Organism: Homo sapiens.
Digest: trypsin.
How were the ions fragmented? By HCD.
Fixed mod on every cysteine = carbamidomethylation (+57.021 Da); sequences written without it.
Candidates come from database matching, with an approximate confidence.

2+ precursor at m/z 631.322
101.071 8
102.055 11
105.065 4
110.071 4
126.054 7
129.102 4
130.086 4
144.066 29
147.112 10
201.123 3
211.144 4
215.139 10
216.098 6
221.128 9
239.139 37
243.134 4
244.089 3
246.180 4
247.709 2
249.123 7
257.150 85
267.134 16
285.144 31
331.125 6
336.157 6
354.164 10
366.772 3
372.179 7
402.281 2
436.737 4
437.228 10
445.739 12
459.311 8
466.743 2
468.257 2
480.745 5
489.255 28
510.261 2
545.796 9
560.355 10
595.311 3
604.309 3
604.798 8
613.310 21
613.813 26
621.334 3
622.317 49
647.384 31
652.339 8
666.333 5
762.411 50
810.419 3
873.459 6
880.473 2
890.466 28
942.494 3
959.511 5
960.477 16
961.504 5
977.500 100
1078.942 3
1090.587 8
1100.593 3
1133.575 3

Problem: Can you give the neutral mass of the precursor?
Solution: 1260.629 Da, from (m/z − 1.00728) × 2.

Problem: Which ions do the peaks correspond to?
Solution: 147.112 = y_1; 246.180 = y_2; 402.281 = y_3; 459.311 = y_4; 560.355 = y_5; 647.384 = y_6; 762.411 = y_7; 890.466 = y_8; 445.739 = y_8^2; 977.500 = y_9; 489.255 = y_9^2; 1090.587 = y_10; 545.796 = y_10^2; 285.144 = b_2; 372.179 = b_3; 129.102 = y_1-H2O; 130.086 = y_1-NH3; 436.737 = y_8-H2O^2; 437.228 = y_8-NH3^2; 960.477 = y_9-NH3; 480.745 = y_9-NH3^2; 267.134 = b_2-H2O; 354.164 = b_3-H2O; 144.066 = a_1; 257.150 = a_2; 622.317 = precursor-H2O^2; 201.123 = int LS; 216.098 = int SQ; 331.125 = int SQD; 101.071 = Imm-Q; 102.055 = Imm-E

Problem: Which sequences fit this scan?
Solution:
#1 [Acetyl]-ELSQDSTGRVK [very strong]